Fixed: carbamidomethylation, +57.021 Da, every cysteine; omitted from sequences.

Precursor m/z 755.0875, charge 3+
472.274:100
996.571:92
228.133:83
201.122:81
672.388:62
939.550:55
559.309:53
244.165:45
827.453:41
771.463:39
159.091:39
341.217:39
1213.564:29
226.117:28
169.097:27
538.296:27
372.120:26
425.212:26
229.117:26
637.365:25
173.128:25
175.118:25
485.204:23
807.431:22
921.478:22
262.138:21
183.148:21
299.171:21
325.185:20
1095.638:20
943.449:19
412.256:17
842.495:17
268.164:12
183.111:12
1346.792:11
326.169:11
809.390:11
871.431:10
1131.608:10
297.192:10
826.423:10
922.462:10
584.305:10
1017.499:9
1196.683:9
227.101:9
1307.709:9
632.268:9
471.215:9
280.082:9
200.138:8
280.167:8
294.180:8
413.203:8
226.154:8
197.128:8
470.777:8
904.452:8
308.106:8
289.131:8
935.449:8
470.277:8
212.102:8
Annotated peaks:
262.138 → y2 +DK
472.274 → y4 +PL
559.309 → y5 +S
672.388 → y6 +L
771.463 → y7 +V
842.495 → y8 +A
939.550 → y9 +P
470.277 → y9²⁺
996.571 → y10 +G
1095.638 → y11 +V
1196.683 → y12 +T
228.133 → b2 +LN
341.217 → b3 +L
412.256 → b4 +A
826.423 → b7 +WNN
1307.709 → y13-NH3
809.390 → b7-NH3
200.138 → a2
169.097 → PA internal
173.128 → TV-CO internal
183.111 → TV-H2O internal
201.122 → TV internal
226.117 → GPA internal
229.117 → LD internal
268.164 → PAV internal
299.171 → NLA internal
325.185 → VGPA internal
326.169 → PLD internal
413.203 → SPLD internal
159.091 → immonium W
470.777 → y9²⁺ iso1
Rank 1: LNLAWNNLQTVGPAVLSPLDK (high, 99%)
Formula: C103H167N27O30 | Cleavages seen: 14 of 20 | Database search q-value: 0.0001 | Order not fixed by the main ion series: L1-N2, W5-N7, L8-Q9, P18-L19, D20-K21

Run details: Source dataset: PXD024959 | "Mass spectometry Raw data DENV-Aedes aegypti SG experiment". The study's record names Aedes aegypti and Dengue virus. The protein sample was treated with trypsin for digestion.